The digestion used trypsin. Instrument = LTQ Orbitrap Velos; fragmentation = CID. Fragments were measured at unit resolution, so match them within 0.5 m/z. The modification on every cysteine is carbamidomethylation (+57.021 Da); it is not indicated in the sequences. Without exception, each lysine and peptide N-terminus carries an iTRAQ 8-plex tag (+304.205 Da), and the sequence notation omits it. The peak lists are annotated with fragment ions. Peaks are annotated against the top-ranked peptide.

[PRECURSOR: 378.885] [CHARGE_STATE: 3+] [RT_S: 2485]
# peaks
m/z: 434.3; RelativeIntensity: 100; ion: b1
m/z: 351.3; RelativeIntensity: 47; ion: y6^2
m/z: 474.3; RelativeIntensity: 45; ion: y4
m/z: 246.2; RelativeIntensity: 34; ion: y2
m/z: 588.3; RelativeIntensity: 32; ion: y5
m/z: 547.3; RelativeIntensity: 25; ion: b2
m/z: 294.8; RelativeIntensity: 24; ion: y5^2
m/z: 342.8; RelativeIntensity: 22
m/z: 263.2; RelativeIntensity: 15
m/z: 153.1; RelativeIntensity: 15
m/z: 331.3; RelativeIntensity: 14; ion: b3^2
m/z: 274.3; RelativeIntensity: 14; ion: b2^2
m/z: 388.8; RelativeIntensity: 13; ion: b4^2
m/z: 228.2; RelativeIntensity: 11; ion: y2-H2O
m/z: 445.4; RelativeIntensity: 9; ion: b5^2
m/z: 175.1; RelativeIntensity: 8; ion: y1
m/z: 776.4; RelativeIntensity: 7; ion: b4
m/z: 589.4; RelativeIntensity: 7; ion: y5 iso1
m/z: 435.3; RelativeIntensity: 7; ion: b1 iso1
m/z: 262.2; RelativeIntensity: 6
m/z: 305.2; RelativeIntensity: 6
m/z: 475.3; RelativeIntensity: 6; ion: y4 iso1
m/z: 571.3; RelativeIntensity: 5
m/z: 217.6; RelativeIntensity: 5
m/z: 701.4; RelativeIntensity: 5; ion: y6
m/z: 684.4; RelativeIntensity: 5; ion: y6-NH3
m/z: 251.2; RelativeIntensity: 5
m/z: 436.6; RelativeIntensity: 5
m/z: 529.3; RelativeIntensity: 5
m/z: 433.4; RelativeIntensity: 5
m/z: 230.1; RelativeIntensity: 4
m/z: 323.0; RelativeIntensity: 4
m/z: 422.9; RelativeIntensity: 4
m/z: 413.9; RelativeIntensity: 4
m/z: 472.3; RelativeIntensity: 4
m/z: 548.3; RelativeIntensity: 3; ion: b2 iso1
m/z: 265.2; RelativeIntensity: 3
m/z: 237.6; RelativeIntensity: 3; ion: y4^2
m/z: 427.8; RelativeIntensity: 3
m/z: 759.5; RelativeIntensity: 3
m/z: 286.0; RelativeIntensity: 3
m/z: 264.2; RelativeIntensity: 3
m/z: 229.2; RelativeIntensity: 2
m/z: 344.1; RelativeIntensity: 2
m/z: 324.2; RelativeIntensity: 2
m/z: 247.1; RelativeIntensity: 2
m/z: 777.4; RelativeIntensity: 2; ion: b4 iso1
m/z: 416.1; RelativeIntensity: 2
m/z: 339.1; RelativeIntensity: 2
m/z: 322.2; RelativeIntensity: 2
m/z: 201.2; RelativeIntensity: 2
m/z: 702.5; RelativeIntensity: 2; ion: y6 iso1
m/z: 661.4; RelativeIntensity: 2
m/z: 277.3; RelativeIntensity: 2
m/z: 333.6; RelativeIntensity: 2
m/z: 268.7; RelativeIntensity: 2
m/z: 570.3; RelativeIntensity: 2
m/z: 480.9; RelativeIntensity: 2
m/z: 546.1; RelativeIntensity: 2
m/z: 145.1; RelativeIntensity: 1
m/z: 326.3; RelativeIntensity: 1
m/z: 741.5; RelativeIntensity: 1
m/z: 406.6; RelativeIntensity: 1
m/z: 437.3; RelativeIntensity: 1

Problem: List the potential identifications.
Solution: ELNDLAR
Conf.: confident, 99%
Also possible: none

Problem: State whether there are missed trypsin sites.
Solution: No missed cleavages.

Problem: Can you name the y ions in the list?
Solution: y1, y2, y4, y5 and y6.

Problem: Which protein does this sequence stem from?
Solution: Ubiquitin-conjugating enzyme E2 D2 (Ube2d2, P62839, Rattus norvegicus), residues 9 to 15.